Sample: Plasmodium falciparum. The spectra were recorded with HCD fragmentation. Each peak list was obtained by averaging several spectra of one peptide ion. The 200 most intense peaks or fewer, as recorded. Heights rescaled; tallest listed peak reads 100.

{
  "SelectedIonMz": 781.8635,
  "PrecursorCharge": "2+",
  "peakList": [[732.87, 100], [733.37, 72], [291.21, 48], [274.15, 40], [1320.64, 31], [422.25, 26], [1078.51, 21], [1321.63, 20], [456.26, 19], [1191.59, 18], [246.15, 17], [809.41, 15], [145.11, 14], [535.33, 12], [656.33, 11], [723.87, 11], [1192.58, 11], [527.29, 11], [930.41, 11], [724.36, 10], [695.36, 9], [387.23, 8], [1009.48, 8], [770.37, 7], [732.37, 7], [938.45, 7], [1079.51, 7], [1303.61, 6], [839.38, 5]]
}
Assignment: (itraq4)-ELS(ph)AENC(cam)LMK(itraq4) (99%)
Peak annotations: 291.21 (y1+), 422.25 (y2+), 535.33 (y3+), 695.36 (y4+), 809.41 (y5+), 938.45 (y6+), 1009.48 (y7+), 274.15 (b1+), 387.23 (b2+), 1078.51 (y8-H3PO4+), 1191.59 (y9-H3PO4+), 456.26 (b3-H3PO4+), 527.29 (b4-H3PO4+), 656.33 (b5-H3PO4+), 770.37 (b6-H3PO4+), 930.41 (b7-H3PO4+), 246.15 (a1+), 732.87 (precursor-H3PO4++), 145.11 (whole tag), 733.37 (precursor-H3PO4++ iso1), 1079.51 (y8-H3PO4+ iso1), 1192.58 (y9-H3PO4+ iso1)